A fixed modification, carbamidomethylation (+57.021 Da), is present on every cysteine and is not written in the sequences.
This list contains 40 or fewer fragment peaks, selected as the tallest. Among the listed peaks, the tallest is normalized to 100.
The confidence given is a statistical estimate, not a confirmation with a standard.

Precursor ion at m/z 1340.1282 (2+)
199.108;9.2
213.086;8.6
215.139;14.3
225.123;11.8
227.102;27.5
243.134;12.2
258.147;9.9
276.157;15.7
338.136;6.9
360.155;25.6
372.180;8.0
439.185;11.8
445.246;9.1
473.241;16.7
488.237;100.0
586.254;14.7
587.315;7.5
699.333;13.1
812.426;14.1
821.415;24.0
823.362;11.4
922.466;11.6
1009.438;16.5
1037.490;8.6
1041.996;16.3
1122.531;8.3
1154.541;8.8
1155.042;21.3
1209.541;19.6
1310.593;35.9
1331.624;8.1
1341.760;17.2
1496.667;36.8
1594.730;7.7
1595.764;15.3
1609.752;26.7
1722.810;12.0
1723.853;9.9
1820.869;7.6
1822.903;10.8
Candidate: EIEPEPDFILWTGDDTPHVPDEK
How sure: firm
Competing matches: none
Mods: none; Molecular formula: C121H175N27O42; Theoretical neutral mass: 2678.2388 Da; Cleavages seen: 11 of 22; Neutral mass: 2678.242 Da; Order taken from the database: E1-I2, P4-I9, G13-D14, P17-V19, P20-D21, E22-K23
Peak annotations:
199.108;9.2 = TP internal
213.086;8.6 = PD internal
215.139;14.3 = a2
225.123;11.8 = b2-H2O
227.102;27.5 = EP internal
243.134;12.2 = b2
258.147;9.9 = y2-H2O
276.157;15.7 = y2
338.136;6.9 = ?
360.155;25.6 = PDF internal
372.180;8.0 = b3
439.185;11.8 = PEPD internal
445.246;9.1 = ?
473.241;16.7 = PDFI internal
488.237;100.0 = y4
586.254;14.7 = PEPDF internal
587.315;7.5 = ?
699.333;13.1 = PEPDFI internal
812.426;14.1 = ?
821.415;24.0 = y7
823.362;11.4 = ?
922.466;11.6 = y8
1009.438;16.5 = ?
1037.490;8.6 = y9
1041.996;16.3 = ?
1122.531;8.3 = ?
1154.541;8.8 = y20 2+
1155.042;21.3 = y20 2+ isotope
1209.541;19.6 = y11
1310.593;35.9 = y12
1331.624;8.1 = precursor-NH3 2+
1341.760;17.2 = ?
1496.667;36.8 = y13
1594.730;7.7 = ?
1595.764;15.3 = ?
1609.752;26.7 = y14
1722.810;12.0 = ?
1723.853;9.9 = ?
1820.869;7.6 = ?
1822.903;10.8 = ?

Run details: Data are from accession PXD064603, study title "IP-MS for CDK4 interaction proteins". In terms of species, the sample is from Homo sapiens. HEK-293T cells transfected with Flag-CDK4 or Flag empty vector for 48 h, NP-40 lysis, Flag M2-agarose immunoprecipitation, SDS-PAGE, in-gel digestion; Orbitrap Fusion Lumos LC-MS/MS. Sample details: strain: HEK-293T; material: cells; genotype: Flag empty vector; treatment: anti-Flag immunoprecipitation; time: 48 h after transfection; extract: Flag M2-agarose pull-down, SDS-PAGE. The proteins had been digested by trypsin. The instrument in this experiment was Orbitrap Fusion Lumos; ions were fragmented by HCD.